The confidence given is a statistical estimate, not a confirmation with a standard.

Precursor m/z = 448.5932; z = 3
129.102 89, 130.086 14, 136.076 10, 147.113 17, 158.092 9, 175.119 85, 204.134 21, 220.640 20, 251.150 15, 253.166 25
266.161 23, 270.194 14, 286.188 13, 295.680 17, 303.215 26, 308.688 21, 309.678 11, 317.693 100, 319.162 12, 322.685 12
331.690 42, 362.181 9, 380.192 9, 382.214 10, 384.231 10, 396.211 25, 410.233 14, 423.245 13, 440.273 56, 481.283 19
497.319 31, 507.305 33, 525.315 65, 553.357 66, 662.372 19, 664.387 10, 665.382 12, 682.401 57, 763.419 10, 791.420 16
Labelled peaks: 175.119 = y1+ +R, 303.215 = y2+ +K, 440.273 = y3+ +H, 220.640 = y3++, 553.357 = y4+ +L, 682.401 = y5+ +E, 410.233 = y6++ +H, 270.194 = b2+ +IR, 525.315 = b5+ +GPT, 662.372 = b6+ +H, 331.690 = b6++, 791.420 = b7+ +E, 396.211 = b7++, 158.092 = y1-NH3+, 286.188 = y2-NH3+, 423.245 = y3-NH3+, 664.387 = y5-H2O+, 253.166 = b2-NH3+, 507.305 = b5-H2O+, 322.685 = b6-H2O++, 497.319 = a5+, 763.419 = a7+, 251.150 = internal-LH, 266.161 = internal-HK, 362.181 = internal-HEL-H2O, 380.192 = internal-HEL
Proposed peptide: IRGPTHELHKR, high, 99%
Modified residues: none
Elemental formula: C58H98N22O15
Calculated monoisotopic mass: 1342.7582 Da
Precursor mass error: -0.3 ppm
Matched intensity: 66%
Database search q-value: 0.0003
Observed mass: 1342.758 Da

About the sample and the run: Digestion: trypsin. Data were collected with HCD fragmentation on Q Exactive.